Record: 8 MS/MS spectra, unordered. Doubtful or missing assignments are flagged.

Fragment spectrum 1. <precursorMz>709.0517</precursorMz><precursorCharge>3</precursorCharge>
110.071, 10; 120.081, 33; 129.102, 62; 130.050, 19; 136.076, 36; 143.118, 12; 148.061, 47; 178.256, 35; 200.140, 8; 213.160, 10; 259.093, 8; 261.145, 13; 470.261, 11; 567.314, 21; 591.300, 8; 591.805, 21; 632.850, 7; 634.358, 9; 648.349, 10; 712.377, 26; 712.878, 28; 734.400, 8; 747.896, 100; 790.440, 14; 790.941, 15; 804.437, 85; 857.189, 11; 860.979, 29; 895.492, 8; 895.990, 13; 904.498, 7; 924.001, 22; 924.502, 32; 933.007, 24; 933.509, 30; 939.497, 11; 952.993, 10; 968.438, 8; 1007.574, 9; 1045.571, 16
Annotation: 110.071: imm(H), 120.081: imm(F), 130.050: y1-H2O, 148.061: y1, 261.145: y2, 591.805: b11 2+, 648.349: b12 2+, 712.377: b13 2+, 712.878: b13 2+ isotope, 747.896: b14 2+, 804.437: b15 2+, 860.979: b16 2+, 895.492: b17-H2O 2+, 895.990: b17-NH3 2+, 904.498: b17 2+, 924.001: b18-H2O 2+, 924.502: b18-H2O 2+ isotope, 933.007: b18 2+, 933.509: b18 2+ isotope
Proposed sequence: TEARFGAQLAHIQALISGIE
P(correct): 0.90
Chemical formula: C94H153N27O29; Monoisotopic mass: 2124.1328 Da; Intensity explained: 63%

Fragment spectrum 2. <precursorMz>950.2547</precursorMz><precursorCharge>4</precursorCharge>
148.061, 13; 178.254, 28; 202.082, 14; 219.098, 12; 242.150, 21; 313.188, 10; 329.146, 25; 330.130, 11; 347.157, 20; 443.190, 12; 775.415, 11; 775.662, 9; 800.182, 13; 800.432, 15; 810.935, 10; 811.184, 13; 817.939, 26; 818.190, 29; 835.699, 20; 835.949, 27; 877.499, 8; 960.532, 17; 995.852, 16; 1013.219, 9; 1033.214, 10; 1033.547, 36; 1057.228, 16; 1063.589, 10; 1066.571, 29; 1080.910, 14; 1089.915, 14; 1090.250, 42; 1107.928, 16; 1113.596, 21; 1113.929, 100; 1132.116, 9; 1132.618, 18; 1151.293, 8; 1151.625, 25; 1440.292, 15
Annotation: 148.061: y1, 202.082: b2, 219.098: y2, 242.150: int VAA, 313.188: int AIQ, 329.146: y3-H2O, 330.130: y3-NH3, 347.157: y3, 443.190: b5-H2O, 1033.214: b29 3+, 1063.589: b21 2+, 1089.915: b31 3+, 1090.250: b31 3+ isotope, 1113.596: b32 3+, 1132.116: b22 2+, 1132.618: b22 2+ isotope, 1151.293: b33 3+, 1151.625: b33 3+ isotope
Proposed sequence: NSTSAPAAKPKRAKASKKSTDHPKYSDMIVAAIQAE
P(correct): 0.90
Chemical formula: C163H273N49O53S; Monoisotopic mass: 3796.9894 Da; Intensity explained: 38%

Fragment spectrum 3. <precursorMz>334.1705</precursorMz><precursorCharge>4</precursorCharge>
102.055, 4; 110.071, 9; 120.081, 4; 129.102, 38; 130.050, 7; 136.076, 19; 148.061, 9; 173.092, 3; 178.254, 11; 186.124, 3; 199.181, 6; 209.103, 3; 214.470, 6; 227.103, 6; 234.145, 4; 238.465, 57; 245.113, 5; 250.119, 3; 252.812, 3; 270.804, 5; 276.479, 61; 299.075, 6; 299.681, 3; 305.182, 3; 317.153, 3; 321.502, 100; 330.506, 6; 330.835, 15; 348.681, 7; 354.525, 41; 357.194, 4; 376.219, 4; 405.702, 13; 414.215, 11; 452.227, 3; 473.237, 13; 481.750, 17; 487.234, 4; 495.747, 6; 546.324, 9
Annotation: 102.055: imm(E), 130.050: y1-H2O, 136.076: imm(Y), 148.061: y1, 227.103: y2-H2O, 238.465: b5 3+, 245.113: y2, 276.479: b6 3+, 299.681: b4 2+, 330.835: b7 3+, 348.681: b5-NH3 2+, 357.194: b5 2+, 405.702: b6-NH3 2+, 414.215: b6 2+, 487.234: b7-NH3 2+, 495.747: b7 2+
Proposed sequence: RERRDNYVPE
P(correct): 0.99
Chemical formula: C55H88N20O19; Monoisotopic mass: 1332.6535 Da; Intensity explained: 43%

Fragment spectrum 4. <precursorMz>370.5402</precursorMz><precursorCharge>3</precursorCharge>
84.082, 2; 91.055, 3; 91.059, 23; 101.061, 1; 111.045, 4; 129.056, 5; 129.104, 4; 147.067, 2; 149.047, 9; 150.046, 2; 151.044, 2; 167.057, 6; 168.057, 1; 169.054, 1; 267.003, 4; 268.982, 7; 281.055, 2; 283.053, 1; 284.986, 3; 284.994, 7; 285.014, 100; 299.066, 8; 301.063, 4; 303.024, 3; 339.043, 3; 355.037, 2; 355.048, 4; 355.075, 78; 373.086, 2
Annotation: 84.082: imm(K-NH3)
Proposed sequence: APLNPKANRE
P(correct): 0.60

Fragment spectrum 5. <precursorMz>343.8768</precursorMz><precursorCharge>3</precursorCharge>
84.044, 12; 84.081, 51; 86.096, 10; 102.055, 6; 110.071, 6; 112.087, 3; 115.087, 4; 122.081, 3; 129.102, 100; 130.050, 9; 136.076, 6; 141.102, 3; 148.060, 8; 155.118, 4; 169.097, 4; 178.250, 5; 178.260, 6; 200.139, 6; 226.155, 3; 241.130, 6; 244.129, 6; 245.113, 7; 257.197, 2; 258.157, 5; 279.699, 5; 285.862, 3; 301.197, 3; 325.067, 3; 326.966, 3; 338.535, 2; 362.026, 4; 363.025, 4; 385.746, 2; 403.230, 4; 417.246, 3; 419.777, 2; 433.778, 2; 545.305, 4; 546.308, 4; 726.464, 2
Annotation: 84.044: imm(E-H2O), 84.081: imm(K-NH3), 86.096: imm(L/I), 102.055: imm(E), 112.087: imm(R-NH3), 130.050: y1-H2O, 148.060: y1, 241.130: b2-NH3, 258.157: b2, 417.246: y3, 545.305: y4
Proposed sequence: TRVKQRLE
P(correct): 0.90
Chemical formula: C43H80N16O13; Monoisotopic mass: 1028.6091 Da; Intensity explained: 36%

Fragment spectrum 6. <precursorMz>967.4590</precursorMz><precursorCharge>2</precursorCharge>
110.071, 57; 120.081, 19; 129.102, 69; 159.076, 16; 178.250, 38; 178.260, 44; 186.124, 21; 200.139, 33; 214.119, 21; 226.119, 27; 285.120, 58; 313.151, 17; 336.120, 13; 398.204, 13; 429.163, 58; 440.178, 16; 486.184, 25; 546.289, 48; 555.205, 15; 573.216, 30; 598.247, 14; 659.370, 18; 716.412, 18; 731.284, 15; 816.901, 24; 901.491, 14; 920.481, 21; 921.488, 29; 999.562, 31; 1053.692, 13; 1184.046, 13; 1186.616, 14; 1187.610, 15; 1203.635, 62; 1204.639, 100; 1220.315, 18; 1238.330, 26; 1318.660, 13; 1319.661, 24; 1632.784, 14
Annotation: 120.081: imm(F), 159.076: b2, 285.120: b4-H2O, 313.151: int ASGP, 398.204: int PSVN, 429.163: int PSED, 546.289: y5, 598.247: b7-H2O, 659.370: y6, 731.284: b8, 920.481: y8, 1186.616: y11-NH3, 1187.610: y11-NH3 isotope, 1203.635: y11, 1318.660: y12
Proposed sequence: SASGPSEDPSVNFLKNVGE
P(correct): 0.90
Chemical formula: C82H128N22O32; Monoisotopic mass: 1932.9065 Da; Intensity explained: 35%

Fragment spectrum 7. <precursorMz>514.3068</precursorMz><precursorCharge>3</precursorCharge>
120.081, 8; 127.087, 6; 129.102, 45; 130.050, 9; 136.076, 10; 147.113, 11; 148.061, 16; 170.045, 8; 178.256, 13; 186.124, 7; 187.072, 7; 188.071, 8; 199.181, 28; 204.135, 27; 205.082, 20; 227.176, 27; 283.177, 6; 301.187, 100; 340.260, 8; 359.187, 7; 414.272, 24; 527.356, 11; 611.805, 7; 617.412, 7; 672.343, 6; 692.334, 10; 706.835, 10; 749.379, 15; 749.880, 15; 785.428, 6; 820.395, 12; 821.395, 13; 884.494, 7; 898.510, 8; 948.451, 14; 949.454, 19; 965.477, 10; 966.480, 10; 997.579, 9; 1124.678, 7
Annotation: 130.050: y1-H2O, 148.061: y1, 187.072: y2-H2O, 199.181: a2, 205.082: y2, 227.176: b2, 340.260: b3, 1124.678: b10
Proposed sequence: IIILATRTQNVLGE
P(correct): 0.90
Chemical formula: C68H121N19O21; Monoisotopic mass: 1539.8984 Da; Intensity explained: 21%

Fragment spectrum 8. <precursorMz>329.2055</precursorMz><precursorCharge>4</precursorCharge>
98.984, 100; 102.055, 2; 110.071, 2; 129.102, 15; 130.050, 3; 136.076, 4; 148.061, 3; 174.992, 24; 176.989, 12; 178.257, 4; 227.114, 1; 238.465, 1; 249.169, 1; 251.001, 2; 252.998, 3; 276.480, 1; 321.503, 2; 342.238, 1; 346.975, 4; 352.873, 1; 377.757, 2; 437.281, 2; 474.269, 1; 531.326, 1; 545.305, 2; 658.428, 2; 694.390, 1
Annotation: 102.055: imm(E), 130.050: y1-H2O, 148.061: y1, 249.169: b4 2+
Proposed sequence: LRARLTAKKQE
P(correct): 0.60

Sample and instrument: Material from Homo sapiens was analysed. Sample conditions: material: cell lysate affinity pull-down; extract: anti-HA pull-down. The peptides result from digestion with Glu-C. Fragmentation: HCD; instrument: Orbitrap Fusion Lumos.